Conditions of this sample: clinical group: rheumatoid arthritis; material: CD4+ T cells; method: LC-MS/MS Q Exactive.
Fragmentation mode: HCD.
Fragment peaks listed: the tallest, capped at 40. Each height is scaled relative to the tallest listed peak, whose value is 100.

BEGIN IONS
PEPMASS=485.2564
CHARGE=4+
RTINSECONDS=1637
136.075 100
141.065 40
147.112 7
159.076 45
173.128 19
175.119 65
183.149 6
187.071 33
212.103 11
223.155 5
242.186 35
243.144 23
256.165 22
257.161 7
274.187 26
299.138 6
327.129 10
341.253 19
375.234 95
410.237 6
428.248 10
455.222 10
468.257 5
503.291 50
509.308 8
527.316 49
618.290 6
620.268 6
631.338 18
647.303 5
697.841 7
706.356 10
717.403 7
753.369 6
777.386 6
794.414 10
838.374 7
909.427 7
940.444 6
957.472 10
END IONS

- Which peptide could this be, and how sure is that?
    GELKVPNDKYYGAQTVR: 0.99

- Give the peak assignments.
  175.119,y1
274.187,y2
375.234,y3
503.291,y4
794.414,y7
957.472,y8
706.356,y12++
187.071,b2
428.248,b4
527.316,b5
257.161,y2-NH3
243.144,y4-H2O++
777.386,y7-NH3
940.444,y8-NH3
697.841,y12-NH3++
410.237,b4-H2O
509.308,b5-H2O
159.076,a2
212.103,internal PN
242.186,internal LK
327.129,internal PND
341.253,internal LKV
455.222,internal PNDK
618.290,internal PNDKY
136.075,imm Y

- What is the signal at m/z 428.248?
  m/z 428.248, ion b4, the first 4 residues (GELK), charge 1+.